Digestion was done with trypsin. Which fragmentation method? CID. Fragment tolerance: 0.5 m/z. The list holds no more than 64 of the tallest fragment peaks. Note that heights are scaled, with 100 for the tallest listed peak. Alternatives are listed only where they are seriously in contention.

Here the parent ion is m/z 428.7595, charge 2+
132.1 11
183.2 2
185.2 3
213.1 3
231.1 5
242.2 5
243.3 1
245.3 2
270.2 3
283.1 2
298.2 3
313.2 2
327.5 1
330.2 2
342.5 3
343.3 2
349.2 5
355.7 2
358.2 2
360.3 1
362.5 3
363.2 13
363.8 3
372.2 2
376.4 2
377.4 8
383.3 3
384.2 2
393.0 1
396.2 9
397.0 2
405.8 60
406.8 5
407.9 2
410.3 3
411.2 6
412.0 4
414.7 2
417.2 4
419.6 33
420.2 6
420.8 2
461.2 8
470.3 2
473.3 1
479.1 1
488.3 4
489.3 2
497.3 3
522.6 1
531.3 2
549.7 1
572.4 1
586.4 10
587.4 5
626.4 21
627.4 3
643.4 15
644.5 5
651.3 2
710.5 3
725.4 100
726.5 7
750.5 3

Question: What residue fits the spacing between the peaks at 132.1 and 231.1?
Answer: Difference 99.0, in line with valine (V) (residue mass 99.1).

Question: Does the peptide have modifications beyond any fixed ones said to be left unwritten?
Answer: The answer is no.

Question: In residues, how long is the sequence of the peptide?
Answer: It contains 8 residues.

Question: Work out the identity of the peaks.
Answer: 132.1 y1 +L | 231.1 y2 +V | 461.2 y4 +TE | 396.2 b4 | 497.3 b5 +T | 626.4 b6 +E | 725.4 b7 +V | 363.2 b7^2 | 213.1 y2-H2O | 710.5 y7-H2O | 419.6 precursor-H2O^2 | 397.0 b4 13C | 627.4 b6 13C | 726.5 b7 13C

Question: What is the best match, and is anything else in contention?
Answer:
#1 KGPITEVL (secure)

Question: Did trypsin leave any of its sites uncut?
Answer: n = 1; after K1.